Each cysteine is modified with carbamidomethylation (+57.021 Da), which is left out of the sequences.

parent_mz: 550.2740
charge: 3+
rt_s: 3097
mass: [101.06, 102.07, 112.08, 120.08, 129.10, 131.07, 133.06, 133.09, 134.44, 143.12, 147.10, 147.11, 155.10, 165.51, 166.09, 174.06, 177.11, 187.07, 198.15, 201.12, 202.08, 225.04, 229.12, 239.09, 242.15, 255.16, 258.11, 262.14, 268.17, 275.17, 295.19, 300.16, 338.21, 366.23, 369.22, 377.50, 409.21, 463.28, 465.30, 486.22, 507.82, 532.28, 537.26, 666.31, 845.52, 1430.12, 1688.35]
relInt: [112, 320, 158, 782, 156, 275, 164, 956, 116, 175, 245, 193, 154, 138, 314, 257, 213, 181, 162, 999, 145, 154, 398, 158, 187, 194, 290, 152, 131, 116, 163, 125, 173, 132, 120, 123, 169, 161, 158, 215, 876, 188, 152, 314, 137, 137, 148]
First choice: DLADAVLDGIEQFDK
ID confidence: 99%
Other contenders: nothing close
Mods: none
Bond coverage: 8 of 14
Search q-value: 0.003
Measured neutral mass: 1647.800 Da
Residues whose order the peaks leave open: D1-L2, D4-A5, V6-I10
Annotated peaks: 147.11 [y1], 262.14 [y2], 409.21 [y3], 537.26 [y4], 666.31 [y5], 229.12 [b2], 300.16 [b3], 486.22 [b5], 129.10 [y1-H2O], 201.12 [a2], 258.11 [int. ADA], 120.08 [imm(F)]

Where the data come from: Digestion was done with trypsin. For these measurements the instrument was Q Exactive HF and fragmentation was done by HCD.